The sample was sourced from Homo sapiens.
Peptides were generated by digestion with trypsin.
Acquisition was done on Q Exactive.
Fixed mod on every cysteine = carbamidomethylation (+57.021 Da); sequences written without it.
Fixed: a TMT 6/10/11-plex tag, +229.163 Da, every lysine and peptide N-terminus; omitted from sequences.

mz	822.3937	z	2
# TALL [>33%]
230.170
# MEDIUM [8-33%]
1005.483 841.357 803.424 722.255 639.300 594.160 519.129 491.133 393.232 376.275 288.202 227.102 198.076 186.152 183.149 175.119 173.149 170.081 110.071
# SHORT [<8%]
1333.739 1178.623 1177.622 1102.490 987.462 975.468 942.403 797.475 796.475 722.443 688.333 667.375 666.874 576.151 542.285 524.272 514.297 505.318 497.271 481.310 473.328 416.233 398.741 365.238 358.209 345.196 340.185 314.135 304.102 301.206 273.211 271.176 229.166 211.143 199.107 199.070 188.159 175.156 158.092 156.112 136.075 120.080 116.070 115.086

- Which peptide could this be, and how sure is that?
  YMN(deam)SDTTSPELR [99%]

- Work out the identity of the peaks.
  {"230.170": "tag ion", "175.119": "y1", "288.202": "y2", "803.424": "y7", "639.300": "b3", "1005.483": "y9", "393.232": "b1", "841.357": "b5", "158.092": "y1-NH3", "365.238": "a1", "271.176": "y2-NH3", "497.271": "y4-NH3", "514.297": "y4", "524.272": "b2", "136.075": "immonium Y", "942.403": "b6", "314.135": "int. SPE", "1102.490": "y10-H2O", "340.185": "int. PEL"}

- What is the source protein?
  Paired amphipathic helix protein Sin3a (SIN3A, Q96ST3), residues 1105 to 1116.

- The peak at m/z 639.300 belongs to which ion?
  m/z 639.300, ion b3, the first 3 residues (YMN), charge 1+.

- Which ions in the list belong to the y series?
  y1, y2, y4, y7 and y9.

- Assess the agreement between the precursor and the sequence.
  By calculation the m/z is 822.3928, which means an error of +1.0 ppm.